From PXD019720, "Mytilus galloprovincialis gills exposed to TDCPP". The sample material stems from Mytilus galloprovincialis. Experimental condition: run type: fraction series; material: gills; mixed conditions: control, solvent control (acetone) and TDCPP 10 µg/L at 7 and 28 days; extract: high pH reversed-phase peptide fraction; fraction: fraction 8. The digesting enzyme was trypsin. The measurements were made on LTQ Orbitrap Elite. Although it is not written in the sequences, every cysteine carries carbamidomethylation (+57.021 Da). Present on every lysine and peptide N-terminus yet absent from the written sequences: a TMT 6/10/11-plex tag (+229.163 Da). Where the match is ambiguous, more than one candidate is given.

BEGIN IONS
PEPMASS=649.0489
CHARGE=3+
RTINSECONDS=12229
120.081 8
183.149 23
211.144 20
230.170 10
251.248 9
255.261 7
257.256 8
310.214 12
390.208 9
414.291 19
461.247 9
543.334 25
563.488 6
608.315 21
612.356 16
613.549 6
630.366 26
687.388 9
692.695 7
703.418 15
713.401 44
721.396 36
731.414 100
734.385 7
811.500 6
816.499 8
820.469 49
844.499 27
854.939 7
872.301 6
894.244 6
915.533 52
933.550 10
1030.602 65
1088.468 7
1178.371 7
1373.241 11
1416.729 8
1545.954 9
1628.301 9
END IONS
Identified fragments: imm(F) 120.08, int. PI-CO 183.15, int. PI 211.14, cleaved tag 230.17, int. PIV 310.21, y3 390.21, b2 414.29, y4 461.25, b3 543.33, y5 608.32, b4-H2O 612.36, b4 630.37, a5 703.42, b5-H2O 713.40, y6 721.40, b5 731.41, a6 816.50, y7 820.47, b6 844.50, b7 915.53, y8 933.55, y9 1030.60
Interpretation: ALESTIAPIVIFATNR
Est. probability: 99%
Alternative assignments: -
Mods: only the fixed ones | Chemical formula: C86[13C]4H150N21[15N]O25 | Calculated mass: 1944.1247 Da | Share of listed intensity explained: 82% | Bonds covered: 12 of 15 | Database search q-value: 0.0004 | Protein: RuvB-like helicase (MGAL_10B093938, A0A8B6CPS6) | Organism: Mytilus galloprovincialis | Precursor neutral mass: 1944.125 Da | Residues the ladder does not order: A1-L2, T14-R16